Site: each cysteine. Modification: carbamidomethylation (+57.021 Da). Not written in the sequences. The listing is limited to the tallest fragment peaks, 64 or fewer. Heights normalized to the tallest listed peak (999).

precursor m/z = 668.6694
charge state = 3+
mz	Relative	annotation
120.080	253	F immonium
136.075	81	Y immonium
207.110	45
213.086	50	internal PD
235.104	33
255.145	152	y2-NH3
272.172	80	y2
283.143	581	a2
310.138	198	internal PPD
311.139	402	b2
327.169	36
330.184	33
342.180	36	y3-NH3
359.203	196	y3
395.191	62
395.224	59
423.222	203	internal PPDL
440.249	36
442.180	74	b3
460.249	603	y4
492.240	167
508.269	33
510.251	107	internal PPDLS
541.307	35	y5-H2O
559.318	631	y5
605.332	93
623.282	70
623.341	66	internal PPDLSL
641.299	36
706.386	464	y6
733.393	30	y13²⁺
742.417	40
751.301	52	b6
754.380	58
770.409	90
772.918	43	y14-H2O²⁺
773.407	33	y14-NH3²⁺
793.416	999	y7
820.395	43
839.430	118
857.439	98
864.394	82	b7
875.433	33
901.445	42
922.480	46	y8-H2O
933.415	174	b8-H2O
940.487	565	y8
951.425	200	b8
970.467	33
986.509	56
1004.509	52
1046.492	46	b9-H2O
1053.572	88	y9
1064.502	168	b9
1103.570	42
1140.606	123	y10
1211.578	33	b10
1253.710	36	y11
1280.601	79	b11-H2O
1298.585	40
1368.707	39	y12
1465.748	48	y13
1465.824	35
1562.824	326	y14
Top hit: FYMPPDLSLFSFVTSPR
How sure: very strong, 99%
Elemental formula: C96H138N20O25S | Calculated monoisotopic mass: 2002.9863 Da | Error: +0.0 ppm | Share of listed intensity explained: 83% | Bonds covered: 14 of 16 | Source protein: Hyaluronidase (SPAM1, A0A8D0XRK2) | Position in protein: 64-80 | Protein's organism: Sus scrofa | Observed mass: 2002.986 Da | Order not shown by the fragments: F1-Y2, P16-R17

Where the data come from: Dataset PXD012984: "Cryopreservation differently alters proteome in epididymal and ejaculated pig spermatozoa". Taxonomy: Sus scrofa domesticus. Sample details: material: spermatozoa. The proteins were cleaved with trypsin. Instrument for these spectra: TripleTOF 5600.